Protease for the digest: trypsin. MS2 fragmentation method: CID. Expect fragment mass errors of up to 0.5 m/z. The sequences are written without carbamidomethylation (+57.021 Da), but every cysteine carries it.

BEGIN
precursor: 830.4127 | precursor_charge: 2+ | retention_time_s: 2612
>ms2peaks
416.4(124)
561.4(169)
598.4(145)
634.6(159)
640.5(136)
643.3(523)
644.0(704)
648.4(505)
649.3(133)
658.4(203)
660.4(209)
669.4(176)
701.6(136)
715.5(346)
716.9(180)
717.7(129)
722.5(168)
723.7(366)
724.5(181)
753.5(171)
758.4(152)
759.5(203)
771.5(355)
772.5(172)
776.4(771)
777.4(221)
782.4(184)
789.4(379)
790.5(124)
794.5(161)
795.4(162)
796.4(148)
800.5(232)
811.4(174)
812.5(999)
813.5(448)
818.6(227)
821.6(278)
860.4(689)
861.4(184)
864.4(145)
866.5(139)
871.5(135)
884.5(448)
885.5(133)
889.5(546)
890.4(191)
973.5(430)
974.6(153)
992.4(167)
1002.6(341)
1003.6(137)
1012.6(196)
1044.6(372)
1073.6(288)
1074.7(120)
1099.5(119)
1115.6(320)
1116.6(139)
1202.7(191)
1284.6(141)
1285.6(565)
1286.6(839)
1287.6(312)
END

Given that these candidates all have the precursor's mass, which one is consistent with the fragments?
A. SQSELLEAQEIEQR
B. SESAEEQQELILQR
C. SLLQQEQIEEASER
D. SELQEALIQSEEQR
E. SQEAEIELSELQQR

Option D, SELQEALIQSEEQR. The b and y ion matches total 4 for A, 6 for B, 0 for C, 13 for D and 6 for E.

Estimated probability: 0.99
Assigned peaks:
776.4	y_6
889.5	y_7
648.4	y_5
884.5	b_8
771.5	b_7
1002.6	y_8
1073.6	y_9
821.6	precursor-H2O²⁺
777.4	y_6+i
658.4	b_6
1012.6	b_9
1202.7	y_10
890.4	y_7+i
772.5	b_7+i
753.5	b_7-H2O
561.4	y_4
722.5	y_12²⁺
758.4	y_6-H2O
866.5	b_8-H2O
1003.6	y_8+i
871.5	y_7-H2O
649.3	y_5+i
885.5	b_8+i
1074.7	y_9+i
1099.5	b_10